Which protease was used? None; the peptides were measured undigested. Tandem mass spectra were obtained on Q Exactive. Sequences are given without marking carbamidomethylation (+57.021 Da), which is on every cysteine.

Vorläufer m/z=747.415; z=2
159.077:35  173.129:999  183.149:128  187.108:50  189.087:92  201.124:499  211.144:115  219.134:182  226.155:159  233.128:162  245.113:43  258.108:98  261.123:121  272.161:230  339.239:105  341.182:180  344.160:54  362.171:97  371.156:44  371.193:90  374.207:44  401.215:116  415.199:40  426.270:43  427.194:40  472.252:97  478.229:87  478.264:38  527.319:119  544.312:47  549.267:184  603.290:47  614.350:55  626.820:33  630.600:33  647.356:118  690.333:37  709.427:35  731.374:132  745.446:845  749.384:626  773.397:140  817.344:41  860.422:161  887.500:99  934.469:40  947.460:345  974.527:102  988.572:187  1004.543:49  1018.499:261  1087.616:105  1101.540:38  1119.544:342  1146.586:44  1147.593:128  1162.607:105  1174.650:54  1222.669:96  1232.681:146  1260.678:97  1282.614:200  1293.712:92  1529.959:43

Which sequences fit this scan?
SIASFKDPKISTSL - 99%

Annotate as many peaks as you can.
{"internal AS": 159.08, "a2": 173.13, "internal ST": 189.09, "b2": 201.12, "y2": 219.13, "internal PK": 226.16, "b3": 272.16, "internal PKI": 339.24, "b4-H2O": 341.18, "internal PKIS": 426.27, "internal SFKD": 478.23, "internal PKIST": 527.32, "b10++": 544.31, "internal PKISTS": 614.35, "y12++": 647.36, "b7-H2O": 731.37, "y7": 745.45, "b7": 749.38, "b9": 974.53, "y9": 988.57, "b10": 1087.62, "b11": 1174.65, "y11": 1222.67, "y12": 1293.71}